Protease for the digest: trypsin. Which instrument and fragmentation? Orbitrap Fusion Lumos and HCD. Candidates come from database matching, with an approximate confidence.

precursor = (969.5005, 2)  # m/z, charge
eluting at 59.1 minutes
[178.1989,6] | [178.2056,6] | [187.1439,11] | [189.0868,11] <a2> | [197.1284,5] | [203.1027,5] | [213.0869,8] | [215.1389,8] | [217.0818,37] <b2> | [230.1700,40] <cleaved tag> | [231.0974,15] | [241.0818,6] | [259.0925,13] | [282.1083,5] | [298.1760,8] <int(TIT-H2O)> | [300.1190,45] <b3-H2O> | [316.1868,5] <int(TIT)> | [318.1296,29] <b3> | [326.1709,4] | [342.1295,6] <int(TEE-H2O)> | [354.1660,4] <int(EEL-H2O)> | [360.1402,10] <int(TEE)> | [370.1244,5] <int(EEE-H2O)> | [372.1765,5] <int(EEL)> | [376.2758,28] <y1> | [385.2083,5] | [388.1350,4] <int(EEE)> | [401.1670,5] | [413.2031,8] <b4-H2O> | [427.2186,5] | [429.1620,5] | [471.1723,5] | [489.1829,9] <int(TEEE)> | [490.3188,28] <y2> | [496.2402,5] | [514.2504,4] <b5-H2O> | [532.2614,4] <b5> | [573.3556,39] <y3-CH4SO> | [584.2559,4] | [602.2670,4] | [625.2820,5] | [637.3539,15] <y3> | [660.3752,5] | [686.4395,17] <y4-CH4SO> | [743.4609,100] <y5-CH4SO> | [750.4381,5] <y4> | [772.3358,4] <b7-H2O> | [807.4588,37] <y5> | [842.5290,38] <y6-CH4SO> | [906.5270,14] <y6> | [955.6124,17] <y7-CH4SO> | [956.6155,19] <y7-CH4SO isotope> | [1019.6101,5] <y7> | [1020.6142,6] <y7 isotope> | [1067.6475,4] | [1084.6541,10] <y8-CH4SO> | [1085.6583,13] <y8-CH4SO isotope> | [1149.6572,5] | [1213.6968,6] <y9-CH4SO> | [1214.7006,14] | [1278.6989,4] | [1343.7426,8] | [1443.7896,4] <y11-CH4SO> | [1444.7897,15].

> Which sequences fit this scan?
SETITEEELVGLM(ox)NK(tmt)
Certainty: very high

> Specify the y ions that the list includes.
y1, y2, y3, y4, y5, y6 and y7.

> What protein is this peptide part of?
Carbonyl reductase [NADPH] 1 (Cbr1, P48758), residues 160 to 174 (other genes whose proteins hold it: 1).